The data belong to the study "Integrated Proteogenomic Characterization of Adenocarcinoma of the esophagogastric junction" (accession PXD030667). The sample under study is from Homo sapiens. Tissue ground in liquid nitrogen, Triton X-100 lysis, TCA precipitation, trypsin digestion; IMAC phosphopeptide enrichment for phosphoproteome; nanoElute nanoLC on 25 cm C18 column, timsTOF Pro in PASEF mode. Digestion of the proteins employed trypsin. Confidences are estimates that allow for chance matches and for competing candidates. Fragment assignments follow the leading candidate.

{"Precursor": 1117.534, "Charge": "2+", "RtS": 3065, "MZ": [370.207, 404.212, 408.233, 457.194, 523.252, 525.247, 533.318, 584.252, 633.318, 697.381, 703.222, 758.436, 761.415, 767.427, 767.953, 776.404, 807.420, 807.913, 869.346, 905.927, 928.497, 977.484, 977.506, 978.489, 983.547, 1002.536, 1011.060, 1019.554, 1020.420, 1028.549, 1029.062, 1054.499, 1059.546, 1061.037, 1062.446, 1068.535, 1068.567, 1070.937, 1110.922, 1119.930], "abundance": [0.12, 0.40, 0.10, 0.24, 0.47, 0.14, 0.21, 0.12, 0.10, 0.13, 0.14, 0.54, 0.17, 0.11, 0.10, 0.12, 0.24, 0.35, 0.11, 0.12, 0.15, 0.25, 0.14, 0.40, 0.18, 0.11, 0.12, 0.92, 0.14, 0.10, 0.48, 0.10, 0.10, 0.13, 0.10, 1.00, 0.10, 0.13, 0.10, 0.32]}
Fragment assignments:
- y4, 404.212
- y7, 758.436
- y10, 983.547
- y15++, 807.420
- y18++, 977.484
- y18-H3PO4++, 928.497
- b5-H3PO4, 523.252
- b7-H3PO4, 776.404
- parent-H3PO4++, 1068.535
- int. GALQ, 370.207
Peptide call: LS[+79.9663]PQDPRPLS[+79.9663]PGALQLAGEK [probable, 90%]
Mods: phosphorylation on S2 and phosphorylation on S10
Molecular formula: C91H154N26O35P2
Explained intensity: 38%
Protein: Histone-lysine N-methyltransferase, H3 lysine-79 specific (DOT1L, Q8TEK3)
Position in protein: 825-844
Taxon: Homo sapiens
Order taken from the database: L1-S2, P3-D5, P6-S10, P11-A13, L14-L16, A17-K20